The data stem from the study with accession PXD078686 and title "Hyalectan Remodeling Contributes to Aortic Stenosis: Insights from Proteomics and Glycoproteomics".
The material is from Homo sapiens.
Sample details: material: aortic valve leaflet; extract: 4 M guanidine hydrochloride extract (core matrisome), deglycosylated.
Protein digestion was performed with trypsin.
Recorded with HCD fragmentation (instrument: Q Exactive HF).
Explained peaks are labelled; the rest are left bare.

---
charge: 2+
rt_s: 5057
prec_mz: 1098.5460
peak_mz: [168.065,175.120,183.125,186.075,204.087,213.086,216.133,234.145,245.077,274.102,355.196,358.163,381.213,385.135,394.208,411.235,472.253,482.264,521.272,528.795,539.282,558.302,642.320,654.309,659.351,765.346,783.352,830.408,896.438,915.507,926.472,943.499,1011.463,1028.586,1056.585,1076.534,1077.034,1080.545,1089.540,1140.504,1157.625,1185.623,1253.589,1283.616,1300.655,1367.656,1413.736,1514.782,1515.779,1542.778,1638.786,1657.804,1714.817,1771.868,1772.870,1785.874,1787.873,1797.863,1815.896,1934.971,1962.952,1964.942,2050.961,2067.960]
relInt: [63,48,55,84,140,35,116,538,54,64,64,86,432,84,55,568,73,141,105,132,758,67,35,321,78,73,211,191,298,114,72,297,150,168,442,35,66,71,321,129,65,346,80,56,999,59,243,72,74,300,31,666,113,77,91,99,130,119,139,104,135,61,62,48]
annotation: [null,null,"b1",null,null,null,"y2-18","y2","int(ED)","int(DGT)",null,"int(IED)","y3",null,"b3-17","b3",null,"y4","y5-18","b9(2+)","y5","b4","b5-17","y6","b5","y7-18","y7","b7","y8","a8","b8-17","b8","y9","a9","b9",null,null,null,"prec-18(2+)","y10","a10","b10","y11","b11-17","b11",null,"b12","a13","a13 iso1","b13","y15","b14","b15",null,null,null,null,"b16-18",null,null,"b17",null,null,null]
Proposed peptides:
* [+26.0157]-RLDFTGNLIEDIEDGTFSK [80%]